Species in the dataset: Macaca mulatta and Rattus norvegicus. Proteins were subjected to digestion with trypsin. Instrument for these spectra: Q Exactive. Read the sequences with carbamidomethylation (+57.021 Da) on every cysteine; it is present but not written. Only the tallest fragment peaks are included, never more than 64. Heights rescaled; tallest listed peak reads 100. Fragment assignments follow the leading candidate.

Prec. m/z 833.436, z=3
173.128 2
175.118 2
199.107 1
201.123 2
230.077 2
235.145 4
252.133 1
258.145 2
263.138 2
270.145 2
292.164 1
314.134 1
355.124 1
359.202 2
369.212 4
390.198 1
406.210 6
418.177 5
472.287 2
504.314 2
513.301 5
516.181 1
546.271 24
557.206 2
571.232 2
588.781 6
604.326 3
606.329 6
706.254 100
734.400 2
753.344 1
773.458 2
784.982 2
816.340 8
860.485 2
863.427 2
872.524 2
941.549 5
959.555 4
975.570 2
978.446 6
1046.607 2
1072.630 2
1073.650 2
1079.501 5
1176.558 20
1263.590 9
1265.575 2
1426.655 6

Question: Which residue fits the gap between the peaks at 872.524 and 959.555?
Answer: Spacing 87.031 -> serine (S), residue mass 87.032.

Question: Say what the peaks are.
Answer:
mz,ion
406.210,y3 +MQK
606.329,y5 +SI
863.427,y7 +EQ
978.446,y8 +D
1079.501,y9 +T
1176.558,y10 +P
588.781,y10++
1263.590,y11 +S
1426.655,y12 +Y
263.138,b2 +VY
504.314,b4 +KL
773.458,b7 +PTA
872.524,b8 +V
959.555,b9 +S
1072.630,b10 +L
258.145,y2-NH3
941.549,b9-H2O
235.145,a2
252.133,PTA-H2O internal
270.145,PTA internal
314.134,PTD internal
369.212,PTAV internal
571.232,PTDEQ internal

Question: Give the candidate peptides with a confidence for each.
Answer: VYKLPTAVSLYSPTDEQSIMQK, probability 0.99

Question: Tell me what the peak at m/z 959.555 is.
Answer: m/z 959.555, ion b9, the first 9 residues (VYKLPTAVS), charge 1+.

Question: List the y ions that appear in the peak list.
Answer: y3, y5, y7, y8, y9, y10, y11 and y12.

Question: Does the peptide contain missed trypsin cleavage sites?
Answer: 1; cleavage was missed after K3.

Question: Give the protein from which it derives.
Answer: Protein piccolo (PCLO, F7HKA9, Macaca mulatta), residues 1861 to 1882; the same sequence is also encoded elsewhere (other genes: 1).